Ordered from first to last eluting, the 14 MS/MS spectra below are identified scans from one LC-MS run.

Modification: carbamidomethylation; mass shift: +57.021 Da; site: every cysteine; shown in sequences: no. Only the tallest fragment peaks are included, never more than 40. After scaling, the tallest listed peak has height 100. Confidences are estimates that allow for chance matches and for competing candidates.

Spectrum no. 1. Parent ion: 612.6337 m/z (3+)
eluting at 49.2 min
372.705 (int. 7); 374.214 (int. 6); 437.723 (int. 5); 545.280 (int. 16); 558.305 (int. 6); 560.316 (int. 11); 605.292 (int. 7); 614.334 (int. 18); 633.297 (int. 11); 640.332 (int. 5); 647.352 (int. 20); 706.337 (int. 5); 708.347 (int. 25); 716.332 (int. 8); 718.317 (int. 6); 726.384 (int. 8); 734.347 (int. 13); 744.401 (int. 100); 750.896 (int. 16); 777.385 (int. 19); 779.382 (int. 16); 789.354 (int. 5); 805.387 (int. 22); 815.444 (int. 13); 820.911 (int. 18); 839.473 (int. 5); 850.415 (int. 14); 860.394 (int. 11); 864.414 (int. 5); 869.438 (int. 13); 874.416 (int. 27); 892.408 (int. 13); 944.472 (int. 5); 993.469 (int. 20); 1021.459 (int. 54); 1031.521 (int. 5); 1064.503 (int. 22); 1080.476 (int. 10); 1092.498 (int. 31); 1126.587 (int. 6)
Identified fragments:
374.214,y4
560.316,y6 +SV
647.352,y7 +S
744.401,y8 +P
372.705,y8²⁺
815.444,y9 +A
944.472,y10 +E
1031.521,y11 +S
633.297,b5
734.347,b6 +T
805.387,b7 +A
892.408,b8 +S
1021.459,b9 +E
1092.498,b10 +A
726.384,y8-H2O
706.337,y15-H2O²⁺
716.332,b6-H2O
874.416,b8-H2O
777.385,a7
993.469,a9
1064.503,a10
Best candidate: SRYPETASEAPSSVAAGR 0.99
Protein: E3 ubiquitin-protein ligase listerin (TGRH88_012600, A0A7J6KAY0) | Protein's organism: Toxoplasma gondii | Measured neutral mass: 1834.879 Da | Residues whose order the peaks leave open: S1-E5, S13-V14, A15-R18

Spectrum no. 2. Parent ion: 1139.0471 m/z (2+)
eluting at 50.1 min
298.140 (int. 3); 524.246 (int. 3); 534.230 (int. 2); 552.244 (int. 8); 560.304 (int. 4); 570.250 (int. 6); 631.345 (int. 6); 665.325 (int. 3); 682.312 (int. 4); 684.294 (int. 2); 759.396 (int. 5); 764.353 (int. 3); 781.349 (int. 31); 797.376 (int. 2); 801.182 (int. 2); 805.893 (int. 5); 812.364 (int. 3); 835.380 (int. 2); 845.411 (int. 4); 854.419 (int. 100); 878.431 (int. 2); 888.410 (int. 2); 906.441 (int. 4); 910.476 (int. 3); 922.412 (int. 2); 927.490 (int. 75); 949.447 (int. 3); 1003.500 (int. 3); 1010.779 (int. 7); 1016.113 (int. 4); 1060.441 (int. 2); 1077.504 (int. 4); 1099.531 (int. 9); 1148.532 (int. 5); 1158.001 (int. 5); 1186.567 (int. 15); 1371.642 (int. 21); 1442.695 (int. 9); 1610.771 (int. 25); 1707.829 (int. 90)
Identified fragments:
560.304,y5
631.345,y6 +A
759.396,y7 +Q
927.490,y9 +PA
1099.531,y11 +GD
1186.567,y12 +S
1371.642,y15 +GGA
1442.695,y16 +A
1610.771,y18 +PA
805.893,y18²⁺
1707.829,y19 +P
854.419,y19²⁺
570.250,b7
764.353,b9 +PP
835.380,b10 +A
906.441,b11 +A
910.476,y9-NH3
797.376,y18-NH3²⁺
845.411,y19-H2O²⁺
552.244,b7-H2O
888.410,b11-H2O
878.431,a11
298.140,int(PEA)
Best candidate: GAGSPEAPPAAGGASGDPAQAGQEVK 0.90
Protein: Eukaryotic translation initiation factor 2A (TGRH88_034880, A0A7J6K7S0) | Protein's organism: Toxoplasma gondii | Measured neutral mass: 2276.080 Da | Residues whose order the peaks leave open: G1-A7, G12-A14, G16-D17, P18-A19, G22-K26

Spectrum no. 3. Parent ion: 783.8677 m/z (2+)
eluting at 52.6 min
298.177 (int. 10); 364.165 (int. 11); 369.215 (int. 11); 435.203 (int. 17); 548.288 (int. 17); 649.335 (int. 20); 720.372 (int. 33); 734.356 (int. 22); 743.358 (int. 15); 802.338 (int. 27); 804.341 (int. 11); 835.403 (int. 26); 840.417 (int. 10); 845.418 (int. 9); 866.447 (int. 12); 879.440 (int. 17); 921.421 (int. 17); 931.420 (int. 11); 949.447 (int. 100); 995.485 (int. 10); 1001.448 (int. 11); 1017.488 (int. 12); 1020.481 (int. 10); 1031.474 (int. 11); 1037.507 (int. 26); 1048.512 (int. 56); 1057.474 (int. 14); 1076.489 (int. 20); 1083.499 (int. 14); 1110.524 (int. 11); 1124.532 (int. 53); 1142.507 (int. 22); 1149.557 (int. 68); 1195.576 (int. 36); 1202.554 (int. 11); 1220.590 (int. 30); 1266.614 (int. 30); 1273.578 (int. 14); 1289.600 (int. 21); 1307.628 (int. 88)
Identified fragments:
364.165,y3 +GCK
435.203,y4 +A
548.288,y5 +L
649.335,y6 +T
720.372,y7 +A
835.403,y8 +D
949.447,y9 +N
1048.512,y10 +V
1149.557,y11 +T
1220.590,y12 +A
1307.628,y13 +S
Best candidate: VCSATVNDATLAGCK 0.99
Protein: SRS40E (BN1205_065630, B9Q7L3) | Protein's organism: Toxoplasma gondii | Measured neutral mass: 1565.721 Da | Residues whose order the peaks leave open: V1-C2, G13-K15

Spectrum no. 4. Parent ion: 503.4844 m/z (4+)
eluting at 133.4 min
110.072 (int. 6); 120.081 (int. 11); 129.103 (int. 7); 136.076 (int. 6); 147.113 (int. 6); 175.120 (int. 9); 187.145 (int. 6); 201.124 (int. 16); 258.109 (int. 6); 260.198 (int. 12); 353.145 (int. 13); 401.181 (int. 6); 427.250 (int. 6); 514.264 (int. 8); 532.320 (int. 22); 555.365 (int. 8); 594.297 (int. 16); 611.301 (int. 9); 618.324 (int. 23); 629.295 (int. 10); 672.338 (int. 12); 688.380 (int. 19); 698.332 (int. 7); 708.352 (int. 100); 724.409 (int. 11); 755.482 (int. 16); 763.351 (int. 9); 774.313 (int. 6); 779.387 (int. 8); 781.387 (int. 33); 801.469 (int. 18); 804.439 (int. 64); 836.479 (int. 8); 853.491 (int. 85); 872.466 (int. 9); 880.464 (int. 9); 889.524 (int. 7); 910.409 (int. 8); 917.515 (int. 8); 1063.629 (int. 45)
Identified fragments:
175.120,y1 +R
611.301,y4 +YCL
708.352,y5 +P
514.264,b4
629.295,b5 +D
201.124,a2
401.181,int(RED)
110.072,imm(H)
120.081,imm(F)
136.076,imm(Y)
Best candidate: DIREDQFDFHPYCLR 0.90
Protein: N-terminal acetyltransferase complex subunit NA RG 1, putative (BN1205_064170, B6KDY4) | Protein's organism: Toxoplasma gondii | Measured neutral mass: 2009.908 Da | Residues whose order the peaks leave open: D1-E4, Q6-H10, Y12-L14

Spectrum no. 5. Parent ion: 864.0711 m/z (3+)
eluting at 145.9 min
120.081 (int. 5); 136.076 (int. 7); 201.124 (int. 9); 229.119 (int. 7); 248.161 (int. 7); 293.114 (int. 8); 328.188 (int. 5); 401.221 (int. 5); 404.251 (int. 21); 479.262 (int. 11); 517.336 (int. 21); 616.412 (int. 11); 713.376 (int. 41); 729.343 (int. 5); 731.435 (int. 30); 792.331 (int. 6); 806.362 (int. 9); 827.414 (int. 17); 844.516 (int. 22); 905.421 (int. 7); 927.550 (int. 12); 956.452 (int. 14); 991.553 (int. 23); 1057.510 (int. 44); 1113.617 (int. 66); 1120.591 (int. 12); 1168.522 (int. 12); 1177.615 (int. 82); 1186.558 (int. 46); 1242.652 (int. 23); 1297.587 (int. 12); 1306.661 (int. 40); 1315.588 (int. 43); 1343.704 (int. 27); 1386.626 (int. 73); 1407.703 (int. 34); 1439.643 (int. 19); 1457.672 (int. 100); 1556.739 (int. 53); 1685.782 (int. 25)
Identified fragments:
479.262,y5
713.376,y7 +PH
827.414,y8 +N
956.452,y9 +E
1057.510,y10 +T
1186.558,y11 +E
1315.588,y12 +E
1386.626,y13 +A
1457.672,y14 +A
729.343,y14²⁺
1556.739,y15 +V
1685.782,y16 +E
229.119,b2 +EV
806.362,b7
905.421,b8 +V
1168.522,y11-H2O
1297.587,y12-H2O
1439.643,y14-H2O
201.124,a2
293.114,int(YE)
328.188,int(EVV)
120.081,imm(F)
136.076,imm(Y)
Best candidate: EVYEGEVVEVAAEETENPHGGFAK 0.99
Protein: RuvB-like helicase (BN1205_070360, B6KS88) | Protein's organism: Toxoplasma gondii | Measured neutral mass: 2589.191 Da | Residues whose order the peaks leave open: E1-V2, Y3-V7, P18-H19, G20-K24

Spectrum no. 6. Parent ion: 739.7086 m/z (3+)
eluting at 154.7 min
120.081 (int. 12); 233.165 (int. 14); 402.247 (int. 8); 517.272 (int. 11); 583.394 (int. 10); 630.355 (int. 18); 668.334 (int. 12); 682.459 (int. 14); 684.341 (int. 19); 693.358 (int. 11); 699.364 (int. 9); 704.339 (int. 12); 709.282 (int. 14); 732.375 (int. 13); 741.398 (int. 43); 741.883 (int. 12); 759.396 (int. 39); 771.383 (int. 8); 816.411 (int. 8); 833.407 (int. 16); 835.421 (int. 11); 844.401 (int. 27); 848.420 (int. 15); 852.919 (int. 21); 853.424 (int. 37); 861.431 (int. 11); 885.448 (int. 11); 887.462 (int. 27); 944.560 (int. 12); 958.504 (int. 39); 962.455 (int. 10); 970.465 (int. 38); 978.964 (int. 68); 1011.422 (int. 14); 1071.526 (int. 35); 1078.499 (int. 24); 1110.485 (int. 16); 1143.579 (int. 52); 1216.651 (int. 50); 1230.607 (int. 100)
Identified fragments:
402.247,y3 +QVR
517.272,y4 +D
630.355,y5 +L
759.396,y6 +E
887.462,y7 +Q
958.504,y8 +A
1143.579,y10 +AN
1230.607,y11 +S
684.341,y12²⁺ +H
978.964,y18²⁺
741.398,y6-H2O
704.339,y13-NH3²⁺
852.919,y16-H2O²⁺
853.424,y16-NH3²⁺
833.407,b8-NH3
970.465,b9-NH3
233.165,a2
120.081,imm(F)
Best candidate: FLSFQGLGHSANAQELDQVR 0.99
Measured neutral mass: 2216.104 Da | Residues whose order the peaks leave open: F1-L2, S3-G8, A11-N12, Q18-R20

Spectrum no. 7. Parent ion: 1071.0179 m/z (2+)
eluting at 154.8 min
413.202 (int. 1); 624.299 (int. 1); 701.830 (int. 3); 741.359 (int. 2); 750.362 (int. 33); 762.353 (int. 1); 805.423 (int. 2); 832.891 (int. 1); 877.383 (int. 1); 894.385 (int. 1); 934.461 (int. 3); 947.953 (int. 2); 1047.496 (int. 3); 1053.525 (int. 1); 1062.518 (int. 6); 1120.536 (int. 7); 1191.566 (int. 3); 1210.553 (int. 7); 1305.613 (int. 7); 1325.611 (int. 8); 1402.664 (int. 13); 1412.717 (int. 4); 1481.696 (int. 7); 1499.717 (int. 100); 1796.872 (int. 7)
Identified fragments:
805.423,y7
934.461,y8 +E
1120.536,y10 +GE
1191.566,y11 +A
1305.613,y12 +N
1402.664,y13 +P
701.830,y13²⁺
1499.717,y14 +P
750.362,y14²⁺
1796.872,y17 +PSL
1481.696,y14-H2O
741.359,y14-H2O²⁺
624.299,b7-H2O
Best candidate: DASAPSLPPNAGEETLAMVDR 0.90
Protein: Succinate dehydrogenase [ubiquinone] flavoprotein subunit, mitochondrial (BN1205_030210, B9PZU5) | Protein's organism: Toxoplasma gondii | Measured neutral mass: 2140.021 Da | Residues whose order the peaks leave open: D1-A4, P5-L7, G12-E13, T15-R21

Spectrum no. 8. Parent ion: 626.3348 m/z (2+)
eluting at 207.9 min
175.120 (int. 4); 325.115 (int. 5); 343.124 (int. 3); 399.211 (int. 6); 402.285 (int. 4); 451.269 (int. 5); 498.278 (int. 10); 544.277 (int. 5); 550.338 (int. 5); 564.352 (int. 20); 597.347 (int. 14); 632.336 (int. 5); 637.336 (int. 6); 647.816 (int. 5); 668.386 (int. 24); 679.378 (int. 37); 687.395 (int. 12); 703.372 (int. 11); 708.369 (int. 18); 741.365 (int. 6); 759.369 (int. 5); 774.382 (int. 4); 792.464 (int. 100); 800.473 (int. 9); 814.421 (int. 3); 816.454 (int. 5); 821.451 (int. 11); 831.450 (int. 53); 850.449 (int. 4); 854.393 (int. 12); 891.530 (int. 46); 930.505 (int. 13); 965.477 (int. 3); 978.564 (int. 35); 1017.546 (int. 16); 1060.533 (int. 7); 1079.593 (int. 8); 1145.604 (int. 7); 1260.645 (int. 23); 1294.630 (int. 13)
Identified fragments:
175.120,y1 +R
451.269,y3 +LY
564.352,y4 +L
679.378,y5 +D
792.464,y6 +L
891.530,y7 +V
978.564,y8 +S
343.124,b4-H2O
Best candidate: GDTSVLDLLYR 0.99
Protein: PGAP1 family protein (BN1205_044460, B9QFB6) | Protein's organism: Toxoplasma gondii | Measured neutral mass: 1250.655 Da | Residues whose order the peaks leave open: G1-T3, L9-Y10
Likely also present: VSPAFIDQSVYAVVSHR/3 at m/z 625.67, with y3 399.211, y4 498.278, y5 597.347, y6 668.386, y7 831.450, y9 1017.546, y10 1145.604

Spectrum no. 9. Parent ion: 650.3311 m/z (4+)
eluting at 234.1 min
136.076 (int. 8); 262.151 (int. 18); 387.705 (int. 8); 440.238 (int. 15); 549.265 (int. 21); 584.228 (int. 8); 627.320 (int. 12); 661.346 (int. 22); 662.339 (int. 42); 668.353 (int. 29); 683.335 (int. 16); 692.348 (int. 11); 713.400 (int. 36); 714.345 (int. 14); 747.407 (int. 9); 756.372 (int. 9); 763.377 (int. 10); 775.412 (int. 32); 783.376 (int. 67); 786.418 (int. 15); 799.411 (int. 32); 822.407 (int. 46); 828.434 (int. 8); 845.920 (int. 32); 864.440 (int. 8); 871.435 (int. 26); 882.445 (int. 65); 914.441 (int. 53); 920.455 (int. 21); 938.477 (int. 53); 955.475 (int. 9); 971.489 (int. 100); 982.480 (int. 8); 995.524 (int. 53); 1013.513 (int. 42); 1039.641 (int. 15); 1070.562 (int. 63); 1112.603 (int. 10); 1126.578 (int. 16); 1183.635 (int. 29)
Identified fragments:
262.151,y2 +SR
549.265,y5 +TAD
662.339,y6 +L
799.411,y7 +H
914.441,y8 +D
1013.513,y9 +V
1126.578,y10 +L
692.348,y12²⁺ +QE
822.407,y14²⁺ +PY
683.335,y12-H2O²⁺
661.346,b6-H2O
775.412,b7-NH3
938.477,b8-NH3
136.076,imm(Y)
Best candidate: QLSVNHLYPYQELVDHLTADSR 0.90
Protein: Chloroquine resistance marker (BN1205_068900, B9Q8D8) | Protein's organism: Toxoplasma gondii | Measured neutral mass: 2597.295 Da | Residues whose order the peaks leave open: Q1-Y8, P9-Y10, Q11-E12, T18-D20, S21-R22
Likely also present: LQQELDDLLVDLDHQR/3 at m/z 650.67, with y3 440.238, y5 668.353, y6 783.376, y7 882.445, b8 955.475, y8 995.524

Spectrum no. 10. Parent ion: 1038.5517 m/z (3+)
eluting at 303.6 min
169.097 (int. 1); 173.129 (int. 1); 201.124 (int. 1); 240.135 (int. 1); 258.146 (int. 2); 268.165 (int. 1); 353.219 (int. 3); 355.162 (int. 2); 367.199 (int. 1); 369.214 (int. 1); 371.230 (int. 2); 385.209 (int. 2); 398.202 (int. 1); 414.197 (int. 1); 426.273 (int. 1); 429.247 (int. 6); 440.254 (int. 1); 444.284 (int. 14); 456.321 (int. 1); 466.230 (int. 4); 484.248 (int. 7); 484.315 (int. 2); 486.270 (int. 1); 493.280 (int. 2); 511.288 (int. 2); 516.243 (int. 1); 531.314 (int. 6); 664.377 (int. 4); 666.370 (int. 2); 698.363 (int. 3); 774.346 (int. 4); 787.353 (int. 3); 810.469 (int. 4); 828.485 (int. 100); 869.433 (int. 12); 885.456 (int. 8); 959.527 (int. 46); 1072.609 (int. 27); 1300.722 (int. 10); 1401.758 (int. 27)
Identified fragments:
444.284,y4
531.314,y5 +S
828.485,y8 +PSL
959.527,y9 +M
1072.609,y10 +L
1300.722,y12 +DL
1401.758,y13 +T
258.146,b3 +GLS
371.230,b4 +L
484.315,b5 +I
426.273,y4-H2O
810.469,y8-H2O
240.135,b3-H2O
353.219,b4-H2O
456.321,a5
169.097,int(PA)
173.129,int(LS-CO)
201.124,int(LS)
268.165,int(PAV)
355.162,int(PAAD)
369.214,int(TPAV)
385.209,int(PSLS)
Best candidate: GLSLISASSSPAADSTPAVTDLLMPSLSPSLK 0.90
Protein: Dihydrolipoamide acetyltransferase component of pyruvate dehydrogenase complex (BN1205_000210, V4ZM53) | Protein's organism: Toxoplasma gondii | Measured neutral mass: 3112.633 Da | Residues whose order the peaks leave open: G1-S3, S6-V19, D21-L22, P25-L27, P29-K32

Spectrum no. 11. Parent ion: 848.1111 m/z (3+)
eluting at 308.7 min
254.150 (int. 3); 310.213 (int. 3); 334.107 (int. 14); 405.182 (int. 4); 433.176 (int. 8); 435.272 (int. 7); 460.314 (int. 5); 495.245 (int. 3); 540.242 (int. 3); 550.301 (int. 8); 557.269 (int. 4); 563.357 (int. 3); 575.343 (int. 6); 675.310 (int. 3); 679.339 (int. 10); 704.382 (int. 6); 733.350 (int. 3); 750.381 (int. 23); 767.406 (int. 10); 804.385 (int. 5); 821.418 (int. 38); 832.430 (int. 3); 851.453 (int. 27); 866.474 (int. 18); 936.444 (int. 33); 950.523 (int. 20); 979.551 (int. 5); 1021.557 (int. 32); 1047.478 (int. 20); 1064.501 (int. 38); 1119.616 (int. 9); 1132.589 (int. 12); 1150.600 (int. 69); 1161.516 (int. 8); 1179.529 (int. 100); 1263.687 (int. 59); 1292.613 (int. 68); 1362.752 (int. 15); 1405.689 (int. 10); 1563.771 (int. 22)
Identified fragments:
435.272,y3 +FIR
550.301,y4 +D
679.339,y5 +E
750.381,y6 +A
821.418,y7 +A
936.444,y8 +D
1064.501,y9 +Q
1179.529,y10 +D
1292.613,y11 +I
1405.689,y12 +L
1563.771,y14 +GT
557.269,b6
767.406,b8 +PL
866.474,b9 +V
979.551,b10 +I
733.350,y6-NH3
804.385,y7-NH3
1047.478,y9-NH3
1161.516,y10-H2O
540.242,b6-NH3
1119.616,b12-H2O
310.213,int(PLV)
Best candidate: VNSANAPLVIGTLIDQDAAEDFIR 0.99
Protein: Clathrin heavy chain (BN1205_084360, B9PTE8) | Protein's organism: Toxoplasma gondii | Measured neutral mass: 2541.311 Da | Residues whose order the peaks leave open: V1-A6, P7-L8, G11-T12, F22-R24

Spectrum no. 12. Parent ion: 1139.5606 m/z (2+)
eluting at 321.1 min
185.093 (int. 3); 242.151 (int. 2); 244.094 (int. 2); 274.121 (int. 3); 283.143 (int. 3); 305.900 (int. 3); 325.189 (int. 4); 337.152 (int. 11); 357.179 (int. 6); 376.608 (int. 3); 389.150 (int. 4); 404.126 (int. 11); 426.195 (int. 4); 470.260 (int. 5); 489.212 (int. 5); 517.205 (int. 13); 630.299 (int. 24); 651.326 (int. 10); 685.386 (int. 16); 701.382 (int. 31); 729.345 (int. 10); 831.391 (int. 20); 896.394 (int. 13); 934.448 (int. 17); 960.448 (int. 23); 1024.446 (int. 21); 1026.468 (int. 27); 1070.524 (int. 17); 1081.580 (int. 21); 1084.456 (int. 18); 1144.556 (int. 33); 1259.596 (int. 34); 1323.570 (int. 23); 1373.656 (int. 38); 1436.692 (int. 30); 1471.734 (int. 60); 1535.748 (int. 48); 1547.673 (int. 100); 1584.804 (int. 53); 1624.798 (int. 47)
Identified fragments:
1024.446,y9
1323.570,y12 +DAL
1436.692,y13 +I
1535.748,y14 +V
274.121,b2 +LC
389.150,b3 +D
517.205,b5 +GA
630.299,b6 +I
960.448,y9-CH4SO
1259.596,y12-CH4SO
489.212,a5
242.151,int(GAI)
244.094,int(DGA)
357.179,int(DGAI)
404.126,int(CDGA)
Best candidate: LCDGAIIVIDALEGVM(+15.99)SNTDR 0.90
Measured neutral mass: 2277.107 Da | Residues whose order the peaks leave open: L1-C2, G4-A5, D10-L12, E13-R21

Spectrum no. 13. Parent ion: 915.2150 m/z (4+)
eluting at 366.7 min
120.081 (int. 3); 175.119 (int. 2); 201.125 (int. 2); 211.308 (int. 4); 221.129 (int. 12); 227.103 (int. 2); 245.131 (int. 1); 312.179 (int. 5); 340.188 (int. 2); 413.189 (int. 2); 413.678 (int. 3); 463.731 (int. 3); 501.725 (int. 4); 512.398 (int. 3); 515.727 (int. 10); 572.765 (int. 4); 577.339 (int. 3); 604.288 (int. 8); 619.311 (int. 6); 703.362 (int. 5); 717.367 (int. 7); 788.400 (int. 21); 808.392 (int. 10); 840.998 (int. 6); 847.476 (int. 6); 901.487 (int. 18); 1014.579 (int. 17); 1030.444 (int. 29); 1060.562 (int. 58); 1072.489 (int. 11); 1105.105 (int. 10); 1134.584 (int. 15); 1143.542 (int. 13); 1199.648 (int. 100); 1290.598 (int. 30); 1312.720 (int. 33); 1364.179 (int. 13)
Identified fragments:
175.119,y1 +R
312.179,y2 +H
604.288,y4 +YE
717.367,y5 +L
788.400,y6 +A
901.487,y7 +L
1014.579,y8 +L
1199.648,y10 +GQ
1312.720,y11 +I
847.476,y14²⁺ +PFH
1060.562,y18²⁺
221.129,a2
201.125,int(IS)
227.103,int(PE)
340.188,int(PEI)
120.081,imm(F)
Best candidate: TFPGDRPSCM(+15.99)LLFPEISPFHIGQLLALYEHR 0.90
Measured neutral mass: 3656.831 Da | Residues whose order the peaks leave open: T1-F13, P14-S17, P18-H20, G22-Q23, Y28-E29

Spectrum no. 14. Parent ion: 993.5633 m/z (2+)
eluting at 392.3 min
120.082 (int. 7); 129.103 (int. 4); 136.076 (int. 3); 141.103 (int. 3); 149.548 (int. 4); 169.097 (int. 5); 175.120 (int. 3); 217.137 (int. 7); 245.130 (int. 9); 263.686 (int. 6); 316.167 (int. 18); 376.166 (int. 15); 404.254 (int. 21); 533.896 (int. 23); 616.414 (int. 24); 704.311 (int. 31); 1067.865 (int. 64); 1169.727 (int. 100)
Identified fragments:
404.254,y4
616.414,y6 +VL
1169.727,y11
169.097,b2 +AP
316.167,b3 +F
704.311,b6 +MEQ
129.103,y1-H2O
141.103,a2
217.137,int(PF-CO)
245.130,int(PF)
120.082,imm(F)
Best candidate: APFMEQLLQLAQVLGTVK 0.90
Protein: HEAT repeat-containing protein (BN1205_012790, B9PYG8) | Protein's organism: Toxoplasma gondii | Measured neutral mass: 1985.112 Da | Residues whose order the peaks leave open: A1-P2, M4-Q6, L8-Q12, V13-L14, G15-K18

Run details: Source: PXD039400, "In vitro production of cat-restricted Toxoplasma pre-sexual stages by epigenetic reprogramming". Species listed for the study: Homo sapiens and Toxoplasma gondii RH. The sample: strain: RH AP2XII-1 mAID / AP2XI-2 mAID; material: infected human foreskin fibroblast cells; genotype: AP2XII-1 and AP2XI-2 conditional double knockdown (auxin-inducible degron); treatment: indole-3-acetic acid (AP2 depletion); time: 48 h; medium: DMEM with 10% fetal bovine serum. Cleaved with trypsin. Source instrument: Q Exactive HF.